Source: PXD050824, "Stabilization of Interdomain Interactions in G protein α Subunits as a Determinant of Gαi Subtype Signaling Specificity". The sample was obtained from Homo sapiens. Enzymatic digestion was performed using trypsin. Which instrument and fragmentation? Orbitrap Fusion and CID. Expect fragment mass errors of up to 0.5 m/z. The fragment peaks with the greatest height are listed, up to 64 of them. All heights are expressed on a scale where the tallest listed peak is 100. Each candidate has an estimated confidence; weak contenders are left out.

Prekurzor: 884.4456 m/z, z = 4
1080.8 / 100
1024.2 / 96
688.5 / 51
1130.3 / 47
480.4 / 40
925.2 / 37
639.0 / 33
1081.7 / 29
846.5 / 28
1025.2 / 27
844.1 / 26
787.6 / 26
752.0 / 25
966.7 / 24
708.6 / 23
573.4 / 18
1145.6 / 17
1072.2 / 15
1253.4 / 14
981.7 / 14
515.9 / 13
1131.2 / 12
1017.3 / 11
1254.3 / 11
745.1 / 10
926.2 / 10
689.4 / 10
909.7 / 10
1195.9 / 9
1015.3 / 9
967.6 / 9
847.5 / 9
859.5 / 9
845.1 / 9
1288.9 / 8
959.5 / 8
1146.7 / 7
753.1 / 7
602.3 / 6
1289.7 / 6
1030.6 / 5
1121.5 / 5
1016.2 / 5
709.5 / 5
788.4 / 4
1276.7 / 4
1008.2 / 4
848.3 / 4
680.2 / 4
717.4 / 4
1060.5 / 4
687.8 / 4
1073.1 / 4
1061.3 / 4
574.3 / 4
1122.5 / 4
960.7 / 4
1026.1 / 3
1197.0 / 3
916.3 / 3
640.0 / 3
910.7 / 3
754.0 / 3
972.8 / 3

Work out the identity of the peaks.
480.4 [b7^2] | 515.9 [b8^2] | 602.3 [b4] | 639.0 [b10^2 or y17-18^3] | 688.5 [b11^2] | 708.6 [y12^2] | 717.4 [b5] | 745.1 [b12^2] | 752.0 [y13^2] | 787.6 [y14^2] | 844.1 [y15^2] | 846.5 [b6] | 847.5 [b6+i] | 859.5 [y23^3 or b14^2] | 909.7 [y16^2] | 925.2 [b15^2] | 959.5 [b7] | 960.7 [b7+i] | 966.7 [y17^2] | 981.7 [b16^2] | 1017.3 [b17^2] | 1024.2 [y18^2] | 1030.6 [b8] | 1060.5 [b18^2] | 1080.8 [y19^2] | 1130.3 [y20^2] | 1145.6 [b9] | 1146.7 [b9+i] | 1195.9 [y21^2] | 1253.4 [y22^2] | 1276.7 [b10] | 1288.9 [y23^2]

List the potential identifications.
(+229.16)-ASTLDEIADMVLDNMIASGQLDESIRENVR
Certainty: 99%
Could also be: nothing close

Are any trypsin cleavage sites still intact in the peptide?
1 missed, following R26.

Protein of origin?
Sodium bicarbonate cotransporter 3 (SLC4A7, Q9Y6M7), residues 180 to 209.

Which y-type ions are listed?
y12, y13, y14, y15, y16, y17, y18, y19, y20, y21, y22 and y23.

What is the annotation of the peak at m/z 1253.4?
The ion at m/z 1253.4 is y22^2, corresponding to the last 22 residues (DMVLDNMIASGQLDESIRENVR), charge 2+.